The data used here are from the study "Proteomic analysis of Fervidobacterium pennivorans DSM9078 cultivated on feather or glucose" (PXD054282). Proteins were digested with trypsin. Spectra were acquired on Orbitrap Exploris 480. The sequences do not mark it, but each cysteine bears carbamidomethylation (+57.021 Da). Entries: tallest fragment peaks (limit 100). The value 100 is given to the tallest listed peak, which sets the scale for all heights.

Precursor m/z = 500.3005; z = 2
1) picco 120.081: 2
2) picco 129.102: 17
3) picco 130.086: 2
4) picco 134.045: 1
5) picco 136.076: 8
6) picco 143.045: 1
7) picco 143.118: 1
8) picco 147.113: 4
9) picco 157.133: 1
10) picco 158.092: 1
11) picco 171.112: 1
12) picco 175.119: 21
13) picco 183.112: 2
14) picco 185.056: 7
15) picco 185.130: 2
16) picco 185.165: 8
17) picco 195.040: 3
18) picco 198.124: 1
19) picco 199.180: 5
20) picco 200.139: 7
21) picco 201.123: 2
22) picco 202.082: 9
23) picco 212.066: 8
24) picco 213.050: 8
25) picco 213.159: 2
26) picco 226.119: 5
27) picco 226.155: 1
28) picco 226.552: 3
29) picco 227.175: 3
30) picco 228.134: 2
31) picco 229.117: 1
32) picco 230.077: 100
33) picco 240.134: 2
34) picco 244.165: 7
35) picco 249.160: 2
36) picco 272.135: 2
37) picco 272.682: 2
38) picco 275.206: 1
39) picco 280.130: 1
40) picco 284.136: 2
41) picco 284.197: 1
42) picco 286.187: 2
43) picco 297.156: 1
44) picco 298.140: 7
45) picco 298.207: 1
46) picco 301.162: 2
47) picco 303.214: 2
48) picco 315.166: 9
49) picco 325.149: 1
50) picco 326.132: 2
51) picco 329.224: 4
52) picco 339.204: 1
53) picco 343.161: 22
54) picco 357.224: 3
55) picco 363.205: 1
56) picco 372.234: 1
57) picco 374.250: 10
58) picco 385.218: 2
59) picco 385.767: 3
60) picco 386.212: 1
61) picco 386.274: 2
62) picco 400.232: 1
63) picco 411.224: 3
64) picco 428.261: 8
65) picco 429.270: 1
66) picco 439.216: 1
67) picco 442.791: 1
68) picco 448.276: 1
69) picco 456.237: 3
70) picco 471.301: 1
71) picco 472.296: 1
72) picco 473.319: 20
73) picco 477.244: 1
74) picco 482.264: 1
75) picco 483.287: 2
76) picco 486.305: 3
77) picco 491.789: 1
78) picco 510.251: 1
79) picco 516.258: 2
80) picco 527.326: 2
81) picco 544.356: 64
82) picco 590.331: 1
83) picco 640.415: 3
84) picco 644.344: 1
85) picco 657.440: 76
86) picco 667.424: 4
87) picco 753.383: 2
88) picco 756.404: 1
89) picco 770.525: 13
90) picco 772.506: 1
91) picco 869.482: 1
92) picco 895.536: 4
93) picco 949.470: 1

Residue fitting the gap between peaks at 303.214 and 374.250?
Spacing 71.036 -> alanine (A), residue mass 71.037.

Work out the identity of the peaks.
175.12 [y1 +R] | 303.21 [y2 +K] | 374.25 [y3 +A] | 473.32 [y4 +V] | 544.36 [y5 +A] | 272.68 [y5²⁺] | 657.44 [y6 +L] | 329.22 [y6²⁺] | 770.53 [y7 +I] | 385.77 [y7²⁺] | 442.79 [y8²⁺ +N] | 230.08 [b2 +DN] | 343.16 [b3 +I] | 158.09 [y1-NH3] | 286.19 [y2-NH3] | 357.22 [y3-NH3] | 527.33 [y5-NH3] | 640.42 [y6-NH3] | 212.07 [b2-H2O] | 213.05 [b2-NH3] | 325.15 [b3-H2O] | 326.13 [b3-NH3] | 439.22 [b4-NH3] | 510.25 [b5-NH3] | 202.08 [a2] | 315.17 [a3] | 491.79 [parent-NH3²⁺] | 143.12 [internal AV-CO] | 157.13 [internal LA-CO] | 171.11 [internal AV] | 185.13 [internal LA] | 199.18 [internal IL-CO] | 200.14 [internal AK] | 227.18 [internal IL] | 228.13 [internal NI] | 284.20 [internal LAV]

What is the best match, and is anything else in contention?
DNILAVAKR 0.99

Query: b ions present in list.
b2 and b3.

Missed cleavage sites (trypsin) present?
missed=1; after K8.